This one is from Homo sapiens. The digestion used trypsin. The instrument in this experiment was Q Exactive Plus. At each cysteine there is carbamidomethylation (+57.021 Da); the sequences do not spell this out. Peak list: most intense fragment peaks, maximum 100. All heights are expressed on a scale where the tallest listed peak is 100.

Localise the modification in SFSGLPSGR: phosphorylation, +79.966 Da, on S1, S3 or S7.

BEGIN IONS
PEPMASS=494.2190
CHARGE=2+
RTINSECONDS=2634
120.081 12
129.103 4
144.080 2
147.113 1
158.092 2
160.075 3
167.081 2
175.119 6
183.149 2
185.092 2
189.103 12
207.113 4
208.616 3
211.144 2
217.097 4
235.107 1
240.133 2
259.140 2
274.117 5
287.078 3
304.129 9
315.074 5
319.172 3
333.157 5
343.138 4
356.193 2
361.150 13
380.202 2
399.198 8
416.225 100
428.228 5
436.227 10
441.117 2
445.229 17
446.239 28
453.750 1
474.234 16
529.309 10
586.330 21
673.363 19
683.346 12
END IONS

The residue carrying it is S1: S(ph)FSGLPSGR. It is S1, and not S3, that fits b2 at 315.074 and y7 at 673.363. On the basis of y4 at 416.225, y6 at 586.330 and y7 at 673.363, the site that fits is S1, not S7.

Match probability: 99%
Labelled peaks:
416.23  y4
586.33  y6
673.36  y7
445.23  precursor-H3PO4++
474.23  b5-H3PO4
361.15  b4-H3PO4
120.08  immonium F
529.31  y5
304.13  b3-H3PO4
399.20  y4-NH3
175.12  y1
315.07  b2
217.10  b2-H3PO4
207.11  int FS-CO
208.62  y4++
287.08  a2
319.17  y3
158.09  y1-NH3
183.15  int LP-CO
441.12  b4-H2O
211.14  int LP
185.09  int PS
167.08  int PS-H2O
235.11  int FS